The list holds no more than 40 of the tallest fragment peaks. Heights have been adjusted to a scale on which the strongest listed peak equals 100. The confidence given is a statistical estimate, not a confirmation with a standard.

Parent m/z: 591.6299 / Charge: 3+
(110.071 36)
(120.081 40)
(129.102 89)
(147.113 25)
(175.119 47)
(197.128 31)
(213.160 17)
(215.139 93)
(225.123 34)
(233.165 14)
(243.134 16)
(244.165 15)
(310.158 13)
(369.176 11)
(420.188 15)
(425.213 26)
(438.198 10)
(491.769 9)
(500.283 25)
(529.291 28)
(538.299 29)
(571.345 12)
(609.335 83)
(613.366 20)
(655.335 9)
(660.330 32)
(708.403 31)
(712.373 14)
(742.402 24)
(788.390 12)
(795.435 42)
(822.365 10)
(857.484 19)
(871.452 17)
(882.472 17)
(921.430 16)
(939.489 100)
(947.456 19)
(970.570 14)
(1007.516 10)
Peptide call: TRLELEENQMK[+226.0776]R
How sure: strong
Alternative assignments: n/a
Molecular formula: C73H125N23O24S2; Monoisotopic mass: 1771.8709 Da; Mass error: -1.7 ppm; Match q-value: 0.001; Protein: ATP-binding cassette sub-family F member 2 (ABCF2, Q9UG63); Position in protein: 316-327; Protein's organism: Homo sapiens
Ion assignments: 175.119 = y_1+; 660.330 = y_3+; 529.291 = y_2+; 500.283 = b_4+; 742.402 = b_6+; 613.366 = b_5+; 871.452 = b_7+; 788.390 = y_4+

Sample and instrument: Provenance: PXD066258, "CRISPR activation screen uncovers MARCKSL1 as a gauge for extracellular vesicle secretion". The sample comes from Homo sapiens. The proteins were cleaved with trypsin. Fragment ions were generated by HCD.